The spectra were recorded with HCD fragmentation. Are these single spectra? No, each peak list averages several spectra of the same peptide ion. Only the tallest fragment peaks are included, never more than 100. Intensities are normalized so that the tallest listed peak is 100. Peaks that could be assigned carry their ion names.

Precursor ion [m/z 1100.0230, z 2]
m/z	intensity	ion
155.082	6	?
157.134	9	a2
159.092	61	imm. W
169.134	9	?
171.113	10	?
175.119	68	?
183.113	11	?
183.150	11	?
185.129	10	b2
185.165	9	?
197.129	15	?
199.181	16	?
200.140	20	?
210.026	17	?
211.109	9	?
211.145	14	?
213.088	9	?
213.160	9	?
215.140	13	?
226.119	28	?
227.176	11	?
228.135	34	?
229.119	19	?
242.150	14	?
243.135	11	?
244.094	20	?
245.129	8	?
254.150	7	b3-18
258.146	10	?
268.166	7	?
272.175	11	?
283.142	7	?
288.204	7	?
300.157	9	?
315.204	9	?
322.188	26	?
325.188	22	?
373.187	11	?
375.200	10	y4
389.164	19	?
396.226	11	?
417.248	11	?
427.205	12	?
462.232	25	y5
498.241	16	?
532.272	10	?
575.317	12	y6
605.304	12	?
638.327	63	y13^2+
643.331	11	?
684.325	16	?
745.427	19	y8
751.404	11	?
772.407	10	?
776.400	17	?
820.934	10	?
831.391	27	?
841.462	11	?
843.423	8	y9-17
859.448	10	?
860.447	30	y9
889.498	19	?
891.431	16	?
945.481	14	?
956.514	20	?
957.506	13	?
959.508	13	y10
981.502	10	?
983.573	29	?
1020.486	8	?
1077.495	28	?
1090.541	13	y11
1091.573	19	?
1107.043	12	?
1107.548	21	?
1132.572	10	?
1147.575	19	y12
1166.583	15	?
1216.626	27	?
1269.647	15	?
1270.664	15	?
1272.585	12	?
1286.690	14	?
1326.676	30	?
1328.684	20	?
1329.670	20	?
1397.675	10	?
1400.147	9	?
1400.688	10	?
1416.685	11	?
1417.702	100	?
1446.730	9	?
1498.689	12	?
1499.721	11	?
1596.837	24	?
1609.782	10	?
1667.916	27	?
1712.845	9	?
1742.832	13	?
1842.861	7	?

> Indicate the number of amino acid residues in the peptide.
Number of residues: 21.

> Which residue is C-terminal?
Lysine [K].

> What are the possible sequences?
AISWSTDYQGMVN(+0.98)GILSGNGK, secure

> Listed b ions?
b2.